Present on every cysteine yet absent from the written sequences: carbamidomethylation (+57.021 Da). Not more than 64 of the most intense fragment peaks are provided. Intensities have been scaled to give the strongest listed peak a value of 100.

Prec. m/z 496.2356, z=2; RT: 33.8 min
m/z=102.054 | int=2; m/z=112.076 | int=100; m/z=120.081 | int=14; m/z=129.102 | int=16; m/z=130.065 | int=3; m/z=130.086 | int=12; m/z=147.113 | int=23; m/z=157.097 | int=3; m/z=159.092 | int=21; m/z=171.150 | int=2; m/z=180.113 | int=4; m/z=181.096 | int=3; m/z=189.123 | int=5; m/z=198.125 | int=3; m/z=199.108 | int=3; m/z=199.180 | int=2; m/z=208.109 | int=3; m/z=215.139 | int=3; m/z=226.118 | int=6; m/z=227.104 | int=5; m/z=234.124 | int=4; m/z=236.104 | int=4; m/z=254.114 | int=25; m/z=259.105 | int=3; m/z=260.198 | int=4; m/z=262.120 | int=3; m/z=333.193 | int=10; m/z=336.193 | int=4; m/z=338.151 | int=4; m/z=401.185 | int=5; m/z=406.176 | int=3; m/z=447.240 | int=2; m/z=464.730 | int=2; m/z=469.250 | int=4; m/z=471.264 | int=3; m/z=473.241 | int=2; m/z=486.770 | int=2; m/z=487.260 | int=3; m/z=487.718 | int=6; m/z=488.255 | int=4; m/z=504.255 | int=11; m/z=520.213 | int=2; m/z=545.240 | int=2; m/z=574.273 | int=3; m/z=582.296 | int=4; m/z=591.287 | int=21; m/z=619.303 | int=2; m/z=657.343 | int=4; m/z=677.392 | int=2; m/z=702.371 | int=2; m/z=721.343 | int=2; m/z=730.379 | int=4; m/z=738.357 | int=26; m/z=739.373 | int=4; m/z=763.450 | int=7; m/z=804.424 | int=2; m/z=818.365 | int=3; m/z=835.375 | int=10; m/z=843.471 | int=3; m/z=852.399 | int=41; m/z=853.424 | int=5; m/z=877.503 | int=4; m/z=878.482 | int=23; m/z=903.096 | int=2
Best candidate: (+42.01)-PNFSGNWK
ID confidence: very strong
Modified residues: acetylation on the N-terminus; Chemical formula: C46H62N12O13; Theoretical neutral mass: 990.4559 Da; Precursor mass error: +0.7 ppm; Explained intensity: 71%; Bond coverage: 7 of 7; Protein: Cellular retinoic acid-binding protein 2 (CRABP2, P29373); Neutral mass: 990.457 Da; Stretches of unproven order: none
Peaks accounted for: a_1 = 112.076 | immonium F = 120.081 | y_1-H2O = 129.102 | y_1-NH3 = 130.086 | y_1 = 147.113 | immonium W = 159.092 | a_2 = 226.118 | internal NF-CO = 234.124 | b_2-H2O = 236.104 | b_2 = 254.114 | internal SGN = 259.105 | internal NF = 262.120 | y_2 = 333.193 | b_3 = 401.185 | internal NFSG = 406.176 | y_3 = 447.240 | prec-NH3++ = 487.718 | y_4 = 504.255 | b_5 = 545.240 | y_5 = 591.287 | y_6-NH3 = 721.343 | y_6 = 738.357 | y_7-NH3 = 835.375 | y_7 = 852.399

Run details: The specimen is from Homo sapiens. Proteins were digested with trypsin. Fragmentation type: HCD.